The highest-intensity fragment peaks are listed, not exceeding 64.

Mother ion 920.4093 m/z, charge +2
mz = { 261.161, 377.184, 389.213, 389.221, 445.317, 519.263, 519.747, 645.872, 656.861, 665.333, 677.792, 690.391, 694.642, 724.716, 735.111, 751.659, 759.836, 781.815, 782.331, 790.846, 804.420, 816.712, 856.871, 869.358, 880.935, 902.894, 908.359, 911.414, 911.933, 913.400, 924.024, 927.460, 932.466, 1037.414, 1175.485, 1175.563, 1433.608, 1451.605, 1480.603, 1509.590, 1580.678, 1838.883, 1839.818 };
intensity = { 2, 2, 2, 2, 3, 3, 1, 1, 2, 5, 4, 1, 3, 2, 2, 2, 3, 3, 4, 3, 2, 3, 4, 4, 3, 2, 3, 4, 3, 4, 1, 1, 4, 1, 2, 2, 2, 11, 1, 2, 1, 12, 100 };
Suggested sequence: FLQEFY[Phospho]QDDELGKK
Est. probability: 90%
Modifications: phosphorylation on Y6 | Formula: C81H119N18O29P | Theoretical neutral mass: 1838.8128 Da | Share of listed intensity explained: 63% | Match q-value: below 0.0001 | Source protein: DNA replication licensing factor MCM7 (MCM7, P33993) | Residues: 16-29 | Neutral mass: 1838.804 Da | Residues whose order the peaks leave open: F1-L2, E4-F5, D8-E10, L11-K14
Peak annotations: 261.161 [b2], 389.221 [b3], 445.317 [y4], 665.333 [b5], 781.815 [y12-NH3++], 804.420 [y7], 908.359 [b6], 911.414 [p-H2O++], 932.466 [y8], 1175.485 [y9], 1433.608 [y11-H2O], 1451.605 [y11], 1839.818 [p]

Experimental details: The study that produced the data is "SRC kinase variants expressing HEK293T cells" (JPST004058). Sample origin: Homo sapiens. Sample conditions: strain: HEK293T; material: cell lysate; extract: TiO2 phosphopeptide enrichment. Protease for the digest: trypsin.